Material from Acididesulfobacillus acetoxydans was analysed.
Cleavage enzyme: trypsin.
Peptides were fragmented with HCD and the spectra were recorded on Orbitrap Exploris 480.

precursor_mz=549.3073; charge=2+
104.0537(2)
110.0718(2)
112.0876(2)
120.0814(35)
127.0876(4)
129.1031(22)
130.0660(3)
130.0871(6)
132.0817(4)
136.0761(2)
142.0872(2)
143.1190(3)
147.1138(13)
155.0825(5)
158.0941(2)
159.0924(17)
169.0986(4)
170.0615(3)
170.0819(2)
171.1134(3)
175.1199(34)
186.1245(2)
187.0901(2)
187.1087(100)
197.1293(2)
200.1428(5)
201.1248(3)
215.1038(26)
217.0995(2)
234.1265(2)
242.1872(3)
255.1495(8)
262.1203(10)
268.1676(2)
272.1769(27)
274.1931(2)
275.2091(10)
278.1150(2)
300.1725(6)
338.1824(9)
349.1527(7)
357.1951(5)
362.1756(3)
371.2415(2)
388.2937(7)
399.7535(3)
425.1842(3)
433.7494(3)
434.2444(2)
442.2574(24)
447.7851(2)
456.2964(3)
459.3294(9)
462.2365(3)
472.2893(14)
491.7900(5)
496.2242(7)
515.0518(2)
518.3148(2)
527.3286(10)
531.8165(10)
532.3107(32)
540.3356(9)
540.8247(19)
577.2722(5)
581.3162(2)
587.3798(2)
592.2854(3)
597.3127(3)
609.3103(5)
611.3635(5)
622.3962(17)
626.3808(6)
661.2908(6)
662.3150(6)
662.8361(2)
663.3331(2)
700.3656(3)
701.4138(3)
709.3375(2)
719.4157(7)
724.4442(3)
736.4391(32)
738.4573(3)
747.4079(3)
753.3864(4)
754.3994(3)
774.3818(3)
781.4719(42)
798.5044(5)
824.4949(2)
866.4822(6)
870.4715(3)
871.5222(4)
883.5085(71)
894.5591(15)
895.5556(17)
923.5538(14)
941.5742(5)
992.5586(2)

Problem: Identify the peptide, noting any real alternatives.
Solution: DVFNYALKK
Match probability: 99%

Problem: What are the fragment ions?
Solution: imm F at 120.0814, y_1-H2O at 129.1031, y_1-NH3 at 130.0871, imm Y at 136.0761, y_1 at 147.1138, a_2 at 187.1087, b_2 at 215.1038, internal FN-CO at 234.1265, internal LK at 242.1872, internal FN at 262.1203, y_2 at 275.2091, internal NY at 278.1150, internal NYA at 349.1527, b_3 at 362.1756, y_3 at 388.2937, internal FNY at 425.1842, y_7-NH3++ at 433.7494, y_7++ at 442.2574, y_4 at 459.3294, internal NYAL at 462.2365, y_8++ at 491.7900, internal FNYA at 496.2242, y_5 at 622.3962, y_6-NH3 at 719.4157, y_6 at 736.4391, y_7-NH3 at 866.4822, y_7 at 883.5085
Likely interfering peptide: WLGIRPTVR/2 at m/z 549.34, with y_1 at 175.1199, b_2 at 300.1725, b_3 at 357.1951, y_4 at 472.2893, b_5 at 626.3808, y_7 at 798.5044, b_8 at 923.5538